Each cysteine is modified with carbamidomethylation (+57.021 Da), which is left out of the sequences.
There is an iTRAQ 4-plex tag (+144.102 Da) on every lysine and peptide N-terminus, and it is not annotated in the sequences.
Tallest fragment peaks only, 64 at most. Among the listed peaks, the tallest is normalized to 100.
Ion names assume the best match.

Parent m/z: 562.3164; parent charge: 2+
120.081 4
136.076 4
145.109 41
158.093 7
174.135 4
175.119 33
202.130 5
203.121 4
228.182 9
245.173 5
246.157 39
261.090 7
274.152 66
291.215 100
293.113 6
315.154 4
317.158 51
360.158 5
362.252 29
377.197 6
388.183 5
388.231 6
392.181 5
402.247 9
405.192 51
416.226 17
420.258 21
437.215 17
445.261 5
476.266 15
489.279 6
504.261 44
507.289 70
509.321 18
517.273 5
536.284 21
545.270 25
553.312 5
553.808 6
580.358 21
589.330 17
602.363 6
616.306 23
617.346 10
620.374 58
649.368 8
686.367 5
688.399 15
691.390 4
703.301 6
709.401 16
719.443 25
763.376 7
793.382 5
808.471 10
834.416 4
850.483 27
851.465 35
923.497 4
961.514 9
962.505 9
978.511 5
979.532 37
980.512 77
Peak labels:
tag ion: 145.109
a1: 246.157
b1: 274.152
y1: 291.215
a2: 377.197
y2-H2O: 402.247
b2: 405.192
y2: 420.258
a3: 476.266
y3-H2O: 489.279
b3: 504.261
y3: 507.289
prec-H2O 2+: 553.312
prec-NH3 2+: 553.808
y4-H2O: 602.363
b4: 617.346
y4: 620.374
b5-H2O: 686.367
y5: 719.443
y6: 850.483
Proposed peptides:
#1 EMVLSEK 99%
PTMs: only the fixed ones
Chemical formula: C43[13C]6H86N10[15N]2O15S
Mass error: -1.4 ppm
Matched intensity: 50%
Cleavages seen: 6 of 6
Species: Mus musculus
Stretches of unproven order: none

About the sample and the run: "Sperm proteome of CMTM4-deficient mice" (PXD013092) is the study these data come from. Biological source: Mus musculus. Protease: trypsin. The mass spectrometer was Q Exactive.